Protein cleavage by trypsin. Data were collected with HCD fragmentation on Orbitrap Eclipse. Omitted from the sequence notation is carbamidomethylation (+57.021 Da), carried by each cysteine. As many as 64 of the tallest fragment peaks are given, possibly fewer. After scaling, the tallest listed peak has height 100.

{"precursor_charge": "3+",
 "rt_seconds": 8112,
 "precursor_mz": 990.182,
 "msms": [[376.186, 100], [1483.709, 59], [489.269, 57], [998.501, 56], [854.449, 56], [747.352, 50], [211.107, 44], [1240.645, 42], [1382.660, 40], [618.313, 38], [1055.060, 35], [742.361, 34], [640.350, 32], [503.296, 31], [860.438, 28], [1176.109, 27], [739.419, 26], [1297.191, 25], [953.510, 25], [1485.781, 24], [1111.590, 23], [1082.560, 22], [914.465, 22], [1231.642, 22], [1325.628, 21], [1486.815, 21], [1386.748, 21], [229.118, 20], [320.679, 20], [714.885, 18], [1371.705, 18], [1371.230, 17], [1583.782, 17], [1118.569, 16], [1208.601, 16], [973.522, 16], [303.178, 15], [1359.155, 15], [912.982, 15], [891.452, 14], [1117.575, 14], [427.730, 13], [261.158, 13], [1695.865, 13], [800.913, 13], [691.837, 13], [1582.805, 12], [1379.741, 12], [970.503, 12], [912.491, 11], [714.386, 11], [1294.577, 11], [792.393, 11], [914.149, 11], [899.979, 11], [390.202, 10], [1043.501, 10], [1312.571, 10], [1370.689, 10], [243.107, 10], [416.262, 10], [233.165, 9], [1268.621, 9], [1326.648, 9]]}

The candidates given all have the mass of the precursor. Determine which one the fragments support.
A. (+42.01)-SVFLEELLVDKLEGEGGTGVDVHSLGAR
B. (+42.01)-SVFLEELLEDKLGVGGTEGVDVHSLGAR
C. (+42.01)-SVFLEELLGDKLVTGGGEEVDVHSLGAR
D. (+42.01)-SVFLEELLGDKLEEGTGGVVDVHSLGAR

Answer: C
Count the b and y ions that match: 24 for A, 23 for B, 34 for C and 27 for D.

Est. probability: 0.99
Peaks accounted for: 303.18 (y(3)+) | 416.26 (y(4)+) | 503.30 (y(5)+) | 640.35 (y(6)+) | 320.68 (y(6)++) | 739.42 (y(7)+) | 854.45 (y(8)+) | 427.73 (y(8)++) | 953.51 (y(9)+) | 1082.56 (y(10)+) | 1268.62 (y(12)+) | 1325.63 (y(13)+) | 1382.66 (y(14)+) | 691.84 (y(14)++) | 1483.71 (y(15)+) | 742.36 (y(15)++) | 1582.81 (y(16)+) | 1695.87 (y(17)+) | 912.49 (y(18)++) | 998.50 (y(20)++) | 1055.06 (y(21)++) | 1111.59 (y(22)++) | 1176.11 (y(23)++) | 1240.65 (y(24)++) | 1297.19 (y(25)++) | 1370.69 (y(26)++) | 229.12 (b(2)+) | 376.19 (b(3)+) | 489.27 (b(4)+) | 618.31 (b(5)+) | 747.35 (b(6)+) | 860.44 (b(7)+) | 973.52 (b(8)+) | 1386.75 (b(12)+) | 1231.64 (y(24)-H2O++) | 211.11 (b(2)-H2O+) | 233.17 (internal-FL-CO) | 261.16 (internal-FL) | 390.20 (internal-FLE)